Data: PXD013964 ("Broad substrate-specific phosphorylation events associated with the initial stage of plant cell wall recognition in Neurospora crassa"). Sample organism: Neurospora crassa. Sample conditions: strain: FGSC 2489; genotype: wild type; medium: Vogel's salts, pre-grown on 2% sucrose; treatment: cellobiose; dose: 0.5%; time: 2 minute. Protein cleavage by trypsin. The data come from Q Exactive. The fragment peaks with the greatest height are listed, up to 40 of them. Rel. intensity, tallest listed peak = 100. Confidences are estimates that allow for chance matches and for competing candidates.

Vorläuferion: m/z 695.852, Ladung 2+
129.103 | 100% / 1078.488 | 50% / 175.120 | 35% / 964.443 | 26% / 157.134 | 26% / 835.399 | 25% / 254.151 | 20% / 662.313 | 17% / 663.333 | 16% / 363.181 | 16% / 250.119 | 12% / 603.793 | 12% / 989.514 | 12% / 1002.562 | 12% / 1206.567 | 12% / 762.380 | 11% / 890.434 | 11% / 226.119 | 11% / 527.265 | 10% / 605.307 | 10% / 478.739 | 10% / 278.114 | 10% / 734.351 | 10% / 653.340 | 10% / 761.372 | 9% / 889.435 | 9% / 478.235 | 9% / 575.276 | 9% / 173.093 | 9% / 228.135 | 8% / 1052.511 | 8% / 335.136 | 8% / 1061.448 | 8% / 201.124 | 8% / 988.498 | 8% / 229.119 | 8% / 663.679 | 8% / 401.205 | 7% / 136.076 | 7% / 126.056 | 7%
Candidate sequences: {"AIKNETELEGMR": "near certain, 99%"}
Formula: C57H99N17O21S; Explained intensity: 35%; Bonds covered: 8 of 11; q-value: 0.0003; Taxon: Neurospora crassa; Precursor neutral mass: 1389.689 Da; Residues whose order the peaks leave open: A1-I2, L8-E9, G10-M11
Annotation:
a2 157.134
y1 175.120
y3 363.181
y10++ 603.793
y5 605.307
y6 734.351
y7 835.399
y8 964.443
y9-NH3 1061.448
y9 1078.488